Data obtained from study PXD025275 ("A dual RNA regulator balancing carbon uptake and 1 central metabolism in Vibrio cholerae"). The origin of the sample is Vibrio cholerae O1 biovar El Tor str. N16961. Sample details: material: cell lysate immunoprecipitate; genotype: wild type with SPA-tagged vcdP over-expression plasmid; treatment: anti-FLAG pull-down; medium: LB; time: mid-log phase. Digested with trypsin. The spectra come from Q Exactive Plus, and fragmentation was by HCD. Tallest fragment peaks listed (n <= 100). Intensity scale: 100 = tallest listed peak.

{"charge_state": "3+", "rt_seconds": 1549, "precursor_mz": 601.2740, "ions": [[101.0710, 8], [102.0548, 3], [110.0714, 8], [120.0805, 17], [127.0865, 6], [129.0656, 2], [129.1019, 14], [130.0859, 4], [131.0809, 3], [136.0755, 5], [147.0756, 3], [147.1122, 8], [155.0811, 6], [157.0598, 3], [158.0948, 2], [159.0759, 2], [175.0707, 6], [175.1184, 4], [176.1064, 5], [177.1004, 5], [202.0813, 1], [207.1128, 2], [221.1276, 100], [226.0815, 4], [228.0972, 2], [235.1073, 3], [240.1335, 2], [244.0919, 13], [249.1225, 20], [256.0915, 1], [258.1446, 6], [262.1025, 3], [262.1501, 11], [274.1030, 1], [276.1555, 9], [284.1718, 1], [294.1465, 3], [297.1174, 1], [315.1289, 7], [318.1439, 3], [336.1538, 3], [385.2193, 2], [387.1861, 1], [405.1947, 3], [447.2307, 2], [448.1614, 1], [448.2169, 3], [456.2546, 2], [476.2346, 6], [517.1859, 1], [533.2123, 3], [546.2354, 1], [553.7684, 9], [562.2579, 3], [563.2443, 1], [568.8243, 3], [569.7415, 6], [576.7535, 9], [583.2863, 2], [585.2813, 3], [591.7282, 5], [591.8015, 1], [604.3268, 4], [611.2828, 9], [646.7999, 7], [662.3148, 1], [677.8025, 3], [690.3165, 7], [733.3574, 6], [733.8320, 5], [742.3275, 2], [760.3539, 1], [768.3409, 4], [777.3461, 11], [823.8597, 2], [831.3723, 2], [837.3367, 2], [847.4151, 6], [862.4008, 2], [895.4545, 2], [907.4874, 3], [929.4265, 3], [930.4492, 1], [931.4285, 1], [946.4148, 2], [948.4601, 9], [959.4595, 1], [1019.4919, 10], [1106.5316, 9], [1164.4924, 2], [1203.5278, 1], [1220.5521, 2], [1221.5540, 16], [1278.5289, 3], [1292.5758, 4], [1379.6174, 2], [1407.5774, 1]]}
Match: TFSSSAN[Deamidated]SATNEKAEEK
Confidence in the match: near certain
PTMs: deamidation on N7 | Calculated monoisotopic mass: 1800.8014 Da | Mass error: -0.7 ppm | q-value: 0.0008 | Source protein: PTS system fructose-specific EIIB'BC component (fruA, Q9KM72) | Location: 225-241 | Measured neutral mass: 1800.800 Da | Stretches of unproven order: T1-F2, N11-E12
Peak assignments:
- Imm-E, 102.0548
- Imm-F, 120.0805
- y1-H2O, 129.1019
- y1-NH3, 130.0859
- int. SA-CO, 131.0809
- int. SS-CO, 147.0756
- y1, 147.1122
- int. SS-H2O, 157.0598
- int. SA, 159.0759
- int. SS, 175.0707
- int. FS-CO, 207.1128
- a2, 221.1276
- int. NE-H2O, 226.0815
- int. FS, 235.1073
- int. NE, 244.0919
- b2, 249.1225
- int. SAN[Deamidated]-H2O, 256.0915
- y2-H2O, 258.1446
- int. SSS, 262.1025
- int. SAN[Deamidated], 274.1030
- y2, 276.1555
- b3-H2O, 318.1439
- b3, 336.1538
- y3-H2O, 387.1861
- y3, 405.1947
- y4, 476.2346
- y10 2+, 553.7684
- b6-H2O, 563.2443
- y5, 604.3268
- y11 2+, 611.2828
- y12 2+, 646.7999
- y13 2+, 690.3165
- y14 2+, 733.8320
- y15-H2O 2+, 768.3409
- y15 2+, 777.3461
- y7, 847.4151
- y8-H2O, 930.4492
- y8-NH3, 931.4285
- y8, 948.4601
- y9, 1019.4919
- y10, 1106.5316
- y11, 1221.5540
- y13, 1379.6174